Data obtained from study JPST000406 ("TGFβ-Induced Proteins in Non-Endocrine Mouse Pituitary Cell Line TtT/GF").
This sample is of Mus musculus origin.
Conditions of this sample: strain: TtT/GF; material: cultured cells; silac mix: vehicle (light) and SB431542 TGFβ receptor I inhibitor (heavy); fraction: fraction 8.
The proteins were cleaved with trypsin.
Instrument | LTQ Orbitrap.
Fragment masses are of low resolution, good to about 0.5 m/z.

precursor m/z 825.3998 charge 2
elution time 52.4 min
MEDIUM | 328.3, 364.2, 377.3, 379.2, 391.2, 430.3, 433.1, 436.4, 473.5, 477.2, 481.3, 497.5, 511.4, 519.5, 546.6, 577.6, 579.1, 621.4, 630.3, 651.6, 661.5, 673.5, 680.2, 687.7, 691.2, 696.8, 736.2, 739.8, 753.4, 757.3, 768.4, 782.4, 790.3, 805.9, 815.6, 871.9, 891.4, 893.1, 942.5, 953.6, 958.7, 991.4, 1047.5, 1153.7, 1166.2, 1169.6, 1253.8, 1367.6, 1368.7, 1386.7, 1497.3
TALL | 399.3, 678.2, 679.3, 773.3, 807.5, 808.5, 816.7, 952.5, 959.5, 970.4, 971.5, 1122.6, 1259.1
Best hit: NYLHYSLYDQAEK[Label:13C(6)]
Est. probability: 99%
Theoretical neutral mass: 1648.7829 Da
Explained intensity: 20%
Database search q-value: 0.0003
Protein: 26S proteasome non-ATPase regulatory subunit 3 (Psmd3, P14685)
Measured neutral mass: 1648.785 Da
Residues the ladder does not order: Y2-L3, S6-L7, Y8-D9, Q10-K13
Fragment annotation: {"391.2": "b(3)", "481.3": "y(4)", "630.3": "y(10)^2+", "691.2": "b(5)", "768.4": "y(12)^2+", "816.7": "precursor-H2O^2+", "891.4": "b(7)", "942.5": "y(8)-NH3", "959.5": "y(8)", "1122.6": "y(9)", "1169.6": "b(9)"}